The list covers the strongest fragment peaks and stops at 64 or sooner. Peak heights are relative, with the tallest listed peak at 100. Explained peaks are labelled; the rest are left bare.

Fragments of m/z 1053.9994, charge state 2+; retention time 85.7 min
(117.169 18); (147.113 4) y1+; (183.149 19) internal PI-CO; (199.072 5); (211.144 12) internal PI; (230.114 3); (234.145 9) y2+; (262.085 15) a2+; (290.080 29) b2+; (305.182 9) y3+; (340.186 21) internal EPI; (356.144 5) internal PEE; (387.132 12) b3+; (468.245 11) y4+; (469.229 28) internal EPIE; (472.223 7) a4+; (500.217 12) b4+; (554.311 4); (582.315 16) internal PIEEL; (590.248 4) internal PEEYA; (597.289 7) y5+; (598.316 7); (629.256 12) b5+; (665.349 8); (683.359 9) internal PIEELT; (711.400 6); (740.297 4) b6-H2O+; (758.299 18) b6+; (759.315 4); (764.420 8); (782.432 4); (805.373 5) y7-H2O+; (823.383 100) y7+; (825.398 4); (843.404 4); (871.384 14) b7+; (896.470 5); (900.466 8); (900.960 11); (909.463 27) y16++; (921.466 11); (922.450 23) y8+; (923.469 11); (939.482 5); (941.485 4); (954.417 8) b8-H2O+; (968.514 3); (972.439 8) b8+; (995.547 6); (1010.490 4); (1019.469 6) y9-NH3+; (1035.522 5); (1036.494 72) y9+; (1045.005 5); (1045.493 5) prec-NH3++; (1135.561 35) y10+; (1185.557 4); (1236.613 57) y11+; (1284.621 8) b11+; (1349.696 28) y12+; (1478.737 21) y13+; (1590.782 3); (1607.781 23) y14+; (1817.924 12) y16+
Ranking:
1. C(+57.02)EPIEELTVNVPEEYASK, high, 99%
Modified residues: carbamidomethylation on C1 | Theoretical neutral mass: 2105.9827 Da | Cleavages seen: 15 of 17 | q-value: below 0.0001 | From protein: Large ribosomal subunit assembly factor BipA (typA, A0A6N2UYS3) | Protein's organism: Bacteroides intestinalis | Precursor neutral mass: 2105.984 Da | Stretches of unproven order: C1-E2, P12-E13

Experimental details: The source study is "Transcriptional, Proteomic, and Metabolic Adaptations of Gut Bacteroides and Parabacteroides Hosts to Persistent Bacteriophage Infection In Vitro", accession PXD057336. Digestion of the proteins employed trypsin. Fragmentation: HCD; instrument: Orbitrap Exploris 480.